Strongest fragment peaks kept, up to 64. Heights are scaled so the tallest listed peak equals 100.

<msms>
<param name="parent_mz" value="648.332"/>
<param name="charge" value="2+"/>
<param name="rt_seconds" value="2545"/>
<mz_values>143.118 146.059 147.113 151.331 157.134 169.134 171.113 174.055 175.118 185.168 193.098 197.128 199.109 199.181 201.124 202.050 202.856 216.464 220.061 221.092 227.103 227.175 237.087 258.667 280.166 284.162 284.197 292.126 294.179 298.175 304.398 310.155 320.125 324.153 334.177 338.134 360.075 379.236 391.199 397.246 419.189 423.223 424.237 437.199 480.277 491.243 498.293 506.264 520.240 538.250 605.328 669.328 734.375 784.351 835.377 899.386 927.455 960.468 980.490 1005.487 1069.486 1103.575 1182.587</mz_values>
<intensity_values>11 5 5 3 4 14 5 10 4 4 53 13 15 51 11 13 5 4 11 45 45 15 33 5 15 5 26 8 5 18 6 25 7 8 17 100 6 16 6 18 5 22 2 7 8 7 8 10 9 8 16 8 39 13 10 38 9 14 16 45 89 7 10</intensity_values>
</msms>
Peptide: LLGIDDM[+15.9949]DIFK - very strong, 99%
Calculated mass: 1294.6479 Da
Bonds covered: 7 of 10
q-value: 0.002
Organism: Arabidopsis thaliana
Order not shown by the fragments: M7-I9
Peak assignments:
147.113 y1
294.179 y2
669.328 y5
784.351 y6
899.386 y7
1069.486 y9
227.175 b2
284.197 b3
605.328 y5-CH4SO
835.377 y7-CH4SO
1005.487 y9-CH4SO
199.181 a2

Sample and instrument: Sample organism: Arabidopsis thaliana. Enzyme: trypsin.